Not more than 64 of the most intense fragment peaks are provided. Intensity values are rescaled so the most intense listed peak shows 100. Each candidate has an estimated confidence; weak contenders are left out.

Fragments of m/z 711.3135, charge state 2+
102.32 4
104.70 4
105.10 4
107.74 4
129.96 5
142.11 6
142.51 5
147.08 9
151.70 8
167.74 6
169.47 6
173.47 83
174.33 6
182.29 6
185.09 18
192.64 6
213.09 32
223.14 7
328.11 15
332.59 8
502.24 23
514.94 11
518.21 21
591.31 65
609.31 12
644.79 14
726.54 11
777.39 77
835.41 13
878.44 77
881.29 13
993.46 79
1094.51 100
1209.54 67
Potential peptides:
* DPDTDTWSEVTR [secure]
Formula: C59H88N16O25
Theoretical neutral mass: 1420.6107 Da
Precursor error: +1.3 ppm
Share of listed intensity explained: 66%
Cleavages seen: 6 of 11
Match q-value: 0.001
Protein: Kelch-like ECH-associated protein 1 (KEAP1, Q14145)
Observed mass: 1420.612 Da
Order not fixed by the main ion series: D1-P2, S8-R12
Peak identities:
102.32 4 [unknown]
104.70 4 [unknown]
105.10 4 [unknown]
107.74 4 [unknown]
129.96 5 [unknown]
142.11 6 [unknown]
142.51 5 [unknown]
147.08 9 [unknown]
151.70 8 [unknown]
167.74 6 [unknown]
169.47 6 [unknown]
173.47 83 [unknown]
174.33 6 [unknown]
182.29 6 [unknown]
185.09 18 [a2]
192.64 6 [unknown]
213.09 32 [b2]
223.14 7 [unknown]
328.11 15 [b3]
332.59 8 [unknown]
502.24 23 [unknown]
514.94 11 [unknown]
518.21 21 [unknown]
591.31 65 [y5]
609.31 12 [unknown]
644.79 14 [y11-H2O^2]
726.54 11 [unknown]
777.39 77 [y6]
835.41 13 [unknown]
878.44 77 [y7]
881.29 13 [unknown]
993.46 79 [y8]
1094.51 100 [y9]
1209.54 67 [y10]

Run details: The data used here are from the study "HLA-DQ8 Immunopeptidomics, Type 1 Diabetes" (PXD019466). Taxonomy: Homo sapiens. Recorded for this sample: material: B lymphoblastoid cells (EBV-transformed), HLA-DQ8 immunopurified peptides; extract: anti-HLA-DQ immunoaffinity, acid elution. Sample preparation did not include digestion with a protease. Tandem mass spectra were obtained on Orbitrap Fusion.